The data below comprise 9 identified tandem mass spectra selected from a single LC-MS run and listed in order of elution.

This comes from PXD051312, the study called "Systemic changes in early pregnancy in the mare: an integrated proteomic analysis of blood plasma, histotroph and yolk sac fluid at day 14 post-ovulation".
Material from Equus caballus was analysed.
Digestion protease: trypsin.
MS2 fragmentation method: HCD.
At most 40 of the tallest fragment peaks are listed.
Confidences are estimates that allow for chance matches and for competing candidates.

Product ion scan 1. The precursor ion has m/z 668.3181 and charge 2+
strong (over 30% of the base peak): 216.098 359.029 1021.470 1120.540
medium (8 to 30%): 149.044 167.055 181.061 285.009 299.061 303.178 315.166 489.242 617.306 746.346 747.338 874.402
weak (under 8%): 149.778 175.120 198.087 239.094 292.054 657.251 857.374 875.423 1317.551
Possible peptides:
#1 SQVFQEQGEAGR (99%)
Order not shown by the fragments: S1-Q2, G8-E9, A10-G11
Assigned peaks:
m/z 175.120: y1
m/z 303.178: y3
m/z 489.242: y5
m/z 617.306: y6
m/z 746.346: y7
m/z 874.402: y8
m/z 1021.470: y9
m/z 1120.540: y10
m/z 216.098: b2
m/z 315.166: b3
m/z 857.374: y8-NH3
m/z 198.087: b2-H2O

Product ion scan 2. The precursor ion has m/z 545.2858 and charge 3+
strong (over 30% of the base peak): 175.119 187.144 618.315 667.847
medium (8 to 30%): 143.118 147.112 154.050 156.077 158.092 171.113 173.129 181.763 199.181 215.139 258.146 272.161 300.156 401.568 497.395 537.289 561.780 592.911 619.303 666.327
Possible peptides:
#1 [Acetyl]-SGLVLGQRDEPAGHR (90%)
Order not shown by the fragments: S1-L3, G6-D9, P11-H14
Assigned peaks:
m/z 175.119: y1
m/z 537.289: y5
m/z 666.327: y6
m/z 561.780: y10^2
m/z 618.315: y11^2
m/z 667.847: y12^2
m/z 300.156: b3
m/z 158.092: y1-NH3
m/z 272.161: a3
m/z 143.118: internal-GL-CO
m/z 171.113: internal-GL

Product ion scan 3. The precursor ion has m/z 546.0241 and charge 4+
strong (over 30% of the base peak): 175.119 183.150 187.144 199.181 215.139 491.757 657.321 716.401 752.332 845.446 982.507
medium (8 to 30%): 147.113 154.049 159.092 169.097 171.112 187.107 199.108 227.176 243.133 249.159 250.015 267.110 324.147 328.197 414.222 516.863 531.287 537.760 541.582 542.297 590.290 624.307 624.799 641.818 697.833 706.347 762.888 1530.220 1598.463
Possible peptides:
#1 KAAGVDDLENWHEGKENIR (99%)
Order not shown by the fragments: K1-G4, V5-D6, N10-W11, G14-K15, E16-I18
Assigned peaks:
m/z 175.119: y1
m/z 531.287: y4
m/z 716.401: y6
m/z 845.446: y7
m/z 982.507: y8
m/z 491.757: y8^2
m/z 641.818: y10^2
m/z 706.347: y11^2
m/z 762.888: y12^2
m/z 328.197: b4
m/z 542.297: b6
m/z 657.321: b7
m/z 414.222: y7-H2O^2
m/z 697.833: y11-NH3^2
m/z 215.139: internal-LE-CO
m/z 243.133: internal-LE
m/z 267.110: internal-HE
m/z 324.147: internal-WH
m/z 159.092: Imm-W

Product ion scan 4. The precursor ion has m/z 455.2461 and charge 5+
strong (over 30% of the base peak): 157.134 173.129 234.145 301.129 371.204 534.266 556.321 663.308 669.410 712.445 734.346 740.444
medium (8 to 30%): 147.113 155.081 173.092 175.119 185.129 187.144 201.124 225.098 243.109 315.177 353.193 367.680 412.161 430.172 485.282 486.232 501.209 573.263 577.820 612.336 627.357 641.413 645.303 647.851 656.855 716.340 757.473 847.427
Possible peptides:
#1 LASRLQALKDGGGASLAEYHSK (90%)
Order not shown by the fragments: L1-A2, S3-Q6, L8-S15
Assigned peaks:
m/z 147.113: y1
m/z 234.145: y2
m/z 371.204: y3
m/z 534.266: y4
m/z 663.308: y5
m/z 734.346: y6
m/z 367.680: y6^2
m/z 847.427: y7
m/z 185.129: b2
m/z 669.410: b6
m/z 740.444: b7
m/z 353.193: y3-H2O
m/z 645.303: y5-H2O
m/z 716.340: y6-H2O
m/z 157.134: a2
m/z 641.413: a6
m/z 712.445: a7
m/z 173.129: internal-SL-CO
m/z 201.124: internal-SL
m/z 225.098: internal-HS
m/z 243.109: internal-GGGA
m/z 301.129: internal-YH
m/z 315.177: internal-ASR
m/z 412.161: internal-EYH-H2O
m/z 430.172: internal-EYH
m/z 485.282: internal-SRLQ
m/z 501.209: internal-AEYH

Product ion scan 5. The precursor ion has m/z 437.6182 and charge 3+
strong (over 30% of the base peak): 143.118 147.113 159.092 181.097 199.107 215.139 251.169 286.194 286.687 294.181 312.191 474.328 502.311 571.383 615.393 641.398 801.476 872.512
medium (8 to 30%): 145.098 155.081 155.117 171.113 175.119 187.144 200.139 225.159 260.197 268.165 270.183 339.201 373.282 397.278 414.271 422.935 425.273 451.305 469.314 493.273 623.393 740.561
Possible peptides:
#1 NLKITAVPTLLK (99%)
Order not shown by the fragments: N1-I4, T5-A6
Assigned peaks:
m/z 147.113: y1
m/z 260.197: y2
m/z 373.282: y3
m/z 187.144: y3^2
m/z 474.328: y4
m/z 571.383: y5
m/z 286.194: y5^2
m/z 469.314: b4
m/z 641.398: b6
m/z 339.201: b3-NH3
m/z 451.305: b4-H2O
m/z 623.393: b6-H2O
m/z 200.139: a2
m/z 268.165: internal-AVP
m/z 294.181: internal-PTL-H2O
m/z 312.191: internal-PTL
m/z 414.271: internal-KITA
m/z 425.273: internal-PTLL
Likely interfering peptide: ATGIVAWLAKQR/3 at m/z 438.59, with y1 175.119, y4 502.311, y5 615.393, y6 801.476, y7 872.512

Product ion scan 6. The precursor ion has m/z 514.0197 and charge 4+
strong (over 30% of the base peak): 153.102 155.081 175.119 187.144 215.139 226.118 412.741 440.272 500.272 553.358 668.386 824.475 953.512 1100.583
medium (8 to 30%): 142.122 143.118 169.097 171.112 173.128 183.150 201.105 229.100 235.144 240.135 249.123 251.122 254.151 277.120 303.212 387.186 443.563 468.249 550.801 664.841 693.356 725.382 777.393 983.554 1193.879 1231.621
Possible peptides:
#1 ITGLDPAGPMFEGVDIHKR (99%)
Order not shown by the fragments: I1-T2, G3-D5, P6-A7, G13-V14
Assigned peaks:
m/z 175.119: y1
m/z 303.212: y2
m/z 440.272: y3
m/z 553.358: y4
m/z 668.386: y5
m/z 824.475: y7
m/z 412.741: y7^2
m/z 953.512: y8
m/z 1100.583: y9
m/z 550.801: y9^2
m/z 1231.621: y10
m/z 664.841: y11^2
m/z 443.563: y11^3
m/z 693.356: y12^2
m/z 777.393: y14^2
m/z 215.139: b2
m/z 500.272: b5
m/z 725.382: b8
m/z 468.249: y8-H2O^2
m/z 254.151: b3-H2O
m/z 187.144: a2
m/z 143.118: internal-GL-CO
m/z 155.081: internal-GP
m/z 169.097: internal-PA
m/z 171.112: internal-GL
m/z 201.105: internal-PM-CO
m/z 226.118: internal-PAG
m/z 229.100: internal-PM
m/z 249.123: internal-FE-CO
m/z 277.120: internal-FE
m/z 387.186: internal-TGLD

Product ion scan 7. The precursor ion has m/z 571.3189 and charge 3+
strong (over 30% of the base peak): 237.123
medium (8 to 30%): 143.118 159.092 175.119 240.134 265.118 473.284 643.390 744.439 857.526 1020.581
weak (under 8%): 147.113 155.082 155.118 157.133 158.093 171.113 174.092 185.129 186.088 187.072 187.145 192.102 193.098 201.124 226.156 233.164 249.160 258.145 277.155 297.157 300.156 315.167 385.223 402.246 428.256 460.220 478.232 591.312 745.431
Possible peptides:
#1 TYLGEKYLTAVANLR (99%)
Order not shown by the fragments: T1-Y2, L3-K6, A10-V11, N13-L14
Assigned peaks:
m/z 175.119: y1
m/z 402.246: y3
m/z 473.284: y4
m/z 643.390: y6
m/z 744.439: y7
m/z 857.526: y8
m/z 1020.581: y9
m/z 265.118: b2
m/z 158.093: y1-NH3
m/z 385.223: y3-NH3
m/z 237.123: a2
m/z 143.118: internal-LG-CO
m/z 171.113: internal-LG
m/z 186.088: internal-AN
m/z 187.072: internal-GE
m/z 240.134: internal-EK-H2O
m/z 249.160: internal-YL-CO
m/z 258.145: internal-EK
m/z 277.155: internal-YL
m/z 297.157: internal-GEK-H2O
m/z 300.156: internal-LGE
m/z 315.167: internal-GEK
m/z 478.232: internal-GEKY

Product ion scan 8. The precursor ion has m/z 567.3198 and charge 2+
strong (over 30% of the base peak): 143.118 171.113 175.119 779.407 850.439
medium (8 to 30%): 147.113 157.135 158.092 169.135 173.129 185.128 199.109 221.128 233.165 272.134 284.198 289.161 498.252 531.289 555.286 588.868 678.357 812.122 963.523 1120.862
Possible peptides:
#1 GILATFLENR (99%)
Order not shown by the fragments: G1-I2, L7-E8
Assigned peaks:
m/z 175.119: y1
m/z 289.161: y2
m/z 531.289: y4
m/z 678.357: y5
m/z 779.407: y6
m/z 850.439: y7
m/z 963.523: y8
m/z 171.113: b2
m/z 284.198: b3
m/z 158.092: y1-NH3
m/z 272.134: y2-NH3
m/z 143.118: a2
m/z 157.135: internal-LA-CO
m/z 185.128: internal-LA

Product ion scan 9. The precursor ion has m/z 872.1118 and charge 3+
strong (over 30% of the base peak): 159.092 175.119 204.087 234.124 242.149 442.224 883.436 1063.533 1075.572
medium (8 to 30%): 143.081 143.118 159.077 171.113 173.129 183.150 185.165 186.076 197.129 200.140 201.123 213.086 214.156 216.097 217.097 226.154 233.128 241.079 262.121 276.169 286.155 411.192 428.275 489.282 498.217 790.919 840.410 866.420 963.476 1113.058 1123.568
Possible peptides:
#1 NFKVSNTQDALVSIVDYYEPRR (90%)
Order not shown by the fragments: N1-F2, S5-D9, A10-D16, Y17-E19, P20-R21
Assigned peaks:
m/z 175.119: y1
m/z 428.275: y3
m/z 883.436: y6
m/z 442.224: y6^2
m/z 790.919: y13^2
m/z 1063.533: y18^2
m/z 1113.058: y19^2
m/z 262.121: b2
m/z 489.282: b4
m/z 866.420: y6-NH3
m/z 234.124: a2
m/z 173.129: internal-SI-CO
m/z 201.123: internal-SI
m/z 216.097: internal-NT
m/z 276.169: internal-FK